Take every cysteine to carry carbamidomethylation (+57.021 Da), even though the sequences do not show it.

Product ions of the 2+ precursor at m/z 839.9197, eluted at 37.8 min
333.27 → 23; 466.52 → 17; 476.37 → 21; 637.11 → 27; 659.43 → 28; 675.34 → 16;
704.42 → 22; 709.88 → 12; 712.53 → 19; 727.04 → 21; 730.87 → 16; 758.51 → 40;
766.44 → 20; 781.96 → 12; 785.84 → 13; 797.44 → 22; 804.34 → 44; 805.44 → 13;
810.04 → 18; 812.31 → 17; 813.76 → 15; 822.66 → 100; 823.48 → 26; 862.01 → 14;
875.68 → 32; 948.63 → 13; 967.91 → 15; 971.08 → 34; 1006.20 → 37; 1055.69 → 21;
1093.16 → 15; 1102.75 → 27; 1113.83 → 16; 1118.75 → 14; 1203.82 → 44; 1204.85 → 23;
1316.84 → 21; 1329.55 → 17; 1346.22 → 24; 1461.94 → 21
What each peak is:
y3 333.27
b4 476.37
y7 804.34
y7 isotope 805.44
b8 875.68
y10 1102.75
b10 1118.75
y11 1203.82
y11 isotope 1204.85
y12 1316.84
Sequence: TNFITNAIDQDIADK (prob. 0.90)
Modifications: none; Chemical formula: C72H115N19O27; Theoretical neutral mass: 1677.8210 Da; Mass error: +2.3 ppm; Matched intensity: 27%; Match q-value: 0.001; Precursor neutral mass: 1677.825 Da; Order taken from the database: T1-F3, N6-I8, D9-Q10, D11-I12, A13-K15

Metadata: Organisms in this study: Acetobacterium wieringae and Anaerotignum neopropionicum DSM 3847. Experimental condition: strain: Acetobacterium wieringae strain JM + Anaerotignum neopropionicum DSM 3847; material: cell pellet; treatment: carbon monoxide with 20 mM acetate; medium: basal medium with 1 mM formate, 0.1 g/L yeast extract, 20 mM acetate, CO/N2/CO2 (50:30:20) headspace; time: day 4; extract: SDS lysate, in-gel trypsin digest; fraction: gel slice 2. Enzyme: trypsin. Fragment spectra were generated by CID and measured on LTQ Orbitrap. The fragment scans are low resolution (about ±0.5 m/z).